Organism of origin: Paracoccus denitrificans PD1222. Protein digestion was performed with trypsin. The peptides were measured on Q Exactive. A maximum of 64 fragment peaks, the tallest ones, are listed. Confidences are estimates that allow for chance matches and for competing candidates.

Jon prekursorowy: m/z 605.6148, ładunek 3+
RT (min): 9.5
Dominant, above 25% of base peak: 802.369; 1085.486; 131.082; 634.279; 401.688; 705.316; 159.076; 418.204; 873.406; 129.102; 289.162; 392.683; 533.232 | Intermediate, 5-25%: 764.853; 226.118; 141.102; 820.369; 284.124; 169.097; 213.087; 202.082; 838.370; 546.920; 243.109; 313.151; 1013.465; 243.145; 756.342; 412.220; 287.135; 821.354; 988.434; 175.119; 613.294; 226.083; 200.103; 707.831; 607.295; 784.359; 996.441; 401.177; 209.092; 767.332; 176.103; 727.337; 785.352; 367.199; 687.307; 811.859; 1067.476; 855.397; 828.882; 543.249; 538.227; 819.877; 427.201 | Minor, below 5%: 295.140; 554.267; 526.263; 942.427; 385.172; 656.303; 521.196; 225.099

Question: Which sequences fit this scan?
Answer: SAQNSNKPDAPATDENR
Confidence: almost certain

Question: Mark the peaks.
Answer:
802.369: y7
1085.486: y10
131.082: a2
634.279: y5
401.688: y7++
705.316: y6
159.076: b2
418.204: y3
873.406: y8
289.162: y2
392.683: y7-H2O++
533.232: y4
764.853: y14++
141.102: int AP-CO
820.369: y15-NH3++
284.124: int PDA
169.097: int AP
213.087: int PD
202.082: int NS
243.109: int QN
1013.465: b10
243.145: int NK
756.342: y14-NH3++
412.220: int KPDA
287.135: b3
988.434: y9
175.119: y1
200.103: int AQ
707.831: y13++
607.295: y11++
784.359: y7-H2O
996.441: b10-NH3
401.177: b4
687.307: y6-H2O
811.859: b16-H2O++
1067.476: y10-H2O
855.397: y8-H2O
828.882: y15++
543.249: y10++
819.877: y15-H2O++
942.427: b9
385.172: int PATD

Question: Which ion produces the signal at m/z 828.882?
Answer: The ion at m/z 828.882 is y15++, corresponding to the last 15 residues (QNSNKPDAPATDENR), charge 2+.

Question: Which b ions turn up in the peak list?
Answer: b2, b3, b4, b9 and b10.